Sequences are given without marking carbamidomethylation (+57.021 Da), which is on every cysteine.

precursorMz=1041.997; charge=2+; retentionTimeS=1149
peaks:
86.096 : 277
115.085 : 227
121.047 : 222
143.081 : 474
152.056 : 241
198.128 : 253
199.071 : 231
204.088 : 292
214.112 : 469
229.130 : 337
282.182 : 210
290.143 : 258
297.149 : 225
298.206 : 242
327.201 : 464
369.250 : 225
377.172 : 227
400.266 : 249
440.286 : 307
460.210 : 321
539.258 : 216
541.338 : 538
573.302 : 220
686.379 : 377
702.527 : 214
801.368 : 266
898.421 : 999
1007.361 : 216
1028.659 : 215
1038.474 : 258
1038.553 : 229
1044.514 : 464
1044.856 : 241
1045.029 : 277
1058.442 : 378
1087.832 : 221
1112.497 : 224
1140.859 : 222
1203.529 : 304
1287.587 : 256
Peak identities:
898.42 → y8
541.34 → b6
143.08 → b2
327.20 → b4
1058.44 → y9
686.38 → b7-H2O
440.29 → b5
86.10 → imm. L/I
801.37 → y7
290.14 → y2
115.09 → a2
369.25 → int AALL
Peptide matches: {"AAALLTYSSFCPPDDLADR": "90%"}
Chemical formula: C91H139N23O31S
Theoretical neutral mass: 2081.9728 Da
Bond coverage: 8 of 18
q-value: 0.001
Stretches of unproven order: A3-L4, Y7-F10, P13-A17, D18-R19

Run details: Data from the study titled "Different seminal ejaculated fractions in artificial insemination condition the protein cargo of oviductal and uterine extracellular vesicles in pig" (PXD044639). Organism: Sus scrofa domesticus. Experimental condition: strain: Large White x Landrace crossbred sows; time: day 6 after onset of estrus or insemination; method: Agilent 6550 Q-TOF, reversed-phase C18, positive ESI, auto MS/MS. Protein cleavage by trypsin. Frag. method: CID.